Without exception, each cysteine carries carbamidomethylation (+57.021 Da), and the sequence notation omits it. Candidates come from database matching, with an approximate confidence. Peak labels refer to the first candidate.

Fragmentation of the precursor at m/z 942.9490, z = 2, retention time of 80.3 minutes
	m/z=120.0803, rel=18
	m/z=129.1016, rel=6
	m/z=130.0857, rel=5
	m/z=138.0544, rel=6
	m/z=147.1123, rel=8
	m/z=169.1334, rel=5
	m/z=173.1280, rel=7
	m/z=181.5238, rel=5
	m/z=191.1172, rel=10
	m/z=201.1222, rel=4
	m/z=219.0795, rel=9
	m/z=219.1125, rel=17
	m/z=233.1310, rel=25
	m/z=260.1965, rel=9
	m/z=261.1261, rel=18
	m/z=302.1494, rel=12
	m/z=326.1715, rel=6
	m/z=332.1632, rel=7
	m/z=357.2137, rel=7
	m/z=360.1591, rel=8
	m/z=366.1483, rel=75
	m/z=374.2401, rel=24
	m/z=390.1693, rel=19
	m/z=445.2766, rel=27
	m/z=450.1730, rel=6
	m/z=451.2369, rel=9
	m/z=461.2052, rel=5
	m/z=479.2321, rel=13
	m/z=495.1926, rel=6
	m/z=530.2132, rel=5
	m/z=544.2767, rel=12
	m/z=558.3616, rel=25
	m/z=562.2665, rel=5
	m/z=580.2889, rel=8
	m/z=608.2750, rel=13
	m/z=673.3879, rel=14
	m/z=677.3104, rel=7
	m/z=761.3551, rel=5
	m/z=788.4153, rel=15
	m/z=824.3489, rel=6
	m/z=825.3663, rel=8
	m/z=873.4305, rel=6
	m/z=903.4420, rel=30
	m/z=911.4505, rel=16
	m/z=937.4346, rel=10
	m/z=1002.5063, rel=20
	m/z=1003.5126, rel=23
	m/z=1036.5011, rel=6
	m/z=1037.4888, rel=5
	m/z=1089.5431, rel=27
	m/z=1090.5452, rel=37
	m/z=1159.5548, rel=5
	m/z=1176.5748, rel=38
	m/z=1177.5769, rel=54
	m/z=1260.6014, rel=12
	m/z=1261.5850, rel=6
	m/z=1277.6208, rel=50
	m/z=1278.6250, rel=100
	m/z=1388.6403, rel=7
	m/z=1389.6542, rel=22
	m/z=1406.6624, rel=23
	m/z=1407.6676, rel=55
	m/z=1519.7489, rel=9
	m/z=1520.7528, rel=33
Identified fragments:
m/z 147.1123: y1 +K
m/z 260.1965: y2 +L
m/z 374.2401: y3 +N
m/z 445.2766: y4 +A
m/z 558.3616: y5 +L
m/z 673.3879: y6 +D
m/z 788.4153: y7 +D
m/z 903.4420: y8 +D
m/z 1002.5063: y9 +V
m/z 1089.5431: y10 +S
m/z 1176.5748: y11 +S
m/z 1277.6208: y12 +T
m/z 1406.6624: y13 +E
m/z 1519.7489: y14 +L
m/z 219.1125: b2 +FA
m/z 366.1483: b3 +M[Oxidation]
m/z 479.2321: b4 +L
m/z 608.2750: b5 +E
m/z 129.1016: y1-H2O
m/z 130.0857: y1-NH3
m/z 357.2137: y3-NH3
m/z 1159.5548: y11-NH3
m/z 1260.6014: y12-NH3
m/z 302.1494: b3-CH4SO
m/z 544.2767: b5-CH4SO
m/z 191.1172: a2
m/z 451.2369: a4
m/z 219.0795: int(AM[Oxidation])
m/z 233.1310: int(M[Oxidation]L-CO)
m/z 261.1261: int(M[Oxidation]L)
m/z 332.1632: int(AM[Oxidation]L)
m/z 390.1693: int(M[Oxidation]LE)
m/z 461.2052: int(AM[Oxidation]LE)
m/z 120.0803: Imm-F
m/z 1003.5126: y9 iso1
m/z 1177.5769: y11 iso1
What it could be:
1) FAM[Oxidation]LETSSVDDDLANLK (99%)
Mods: oxidation on M3
Calculated monoisotopic mass: 1883.8823 Da
Error: +0.6 ppm
Share of listed intensity explained: 64%
From protein: Membrane-associated protein VIPP1, chloroplastic (VIPP1, Q03943)
Residues: 257-273
Protein's organism: Pisum sativum
Measured neutral mass: 1883.883 Da
Residues the ladder does not order: F1-A2

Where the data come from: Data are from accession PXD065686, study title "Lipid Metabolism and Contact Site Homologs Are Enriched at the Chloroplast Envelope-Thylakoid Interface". Organism(s): Lathyrus oleraceus. Pea chloroplasts were lysed, and membranes were separated on discontinuous then continuous sucrose gradients. Fractions were TCA-precipitated, gel-loaded and digested in-gel with trypsin. Peptides were run by nano-LC-MS/MS on a CSH C18 column with an Orbitrap Eclipse and searched with Mascot. Sample details: material: chloroplast membrane fraction; extract: sucrose gradient membrane fraction, in-gel tryptic digest. enzyme=trypsin. Tandem mass spectra were obtained on Orbitrap Eclipse.